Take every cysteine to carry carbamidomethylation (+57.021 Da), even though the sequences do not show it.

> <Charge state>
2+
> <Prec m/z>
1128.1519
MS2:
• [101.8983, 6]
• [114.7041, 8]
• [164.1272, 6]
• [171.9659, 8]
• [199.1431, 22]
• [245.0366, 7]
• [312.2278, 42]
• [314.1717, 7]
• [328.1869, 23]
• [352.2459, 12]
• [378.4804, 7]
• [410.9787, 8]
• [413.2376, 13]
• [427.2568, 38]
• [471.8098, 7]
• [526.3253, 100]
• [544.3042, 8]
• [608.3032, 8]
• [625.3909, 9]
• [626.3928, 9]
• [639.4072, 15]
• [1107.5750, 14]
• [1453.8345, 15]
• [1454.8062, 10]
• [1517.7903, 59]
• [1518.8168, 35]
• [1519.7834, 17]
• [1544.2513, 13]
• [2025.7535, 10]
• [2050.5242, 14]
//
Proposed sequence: VVLVDVIPLSLGIETVGGVM[+15.9949]TK (strong, 90%)
Modified residues: oxidation on M20 | Chemical formula: C102H179N23O31S | Calculated mass: 2254.2858 Da | Cleavages seen: 6 of 21 | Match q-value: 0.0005 | Measured neutral mass: 2254.289 Da | Order taken from the database: V4-D5, I7-L11, G12-V16, G17-K22
Peak identities: y6 = 608.3032, y11 = 1107.5750, b2 +VV = 199.1431, b3 +L = 312.2278, b5 +VD = 526.3253, b6 +V = 625.3909, y6-CH4SO = 544.3042, int(VDV) = 314.1717, int(LVD) = 328.1869, int(LGIE) = 413.2376, int(VLVD) = 427.2568

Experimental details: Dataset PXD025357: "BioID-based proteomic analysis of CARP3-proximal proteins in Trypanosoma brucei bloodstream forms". Sampled organism(s): Trypanosoma brucei. Sample conditions: material: cells; time: bloodstream form. The sample was digested using trypsin. Data were collected on Q Exactive. Fragments with a clear isotope pattern were recalculated as singly charged ions.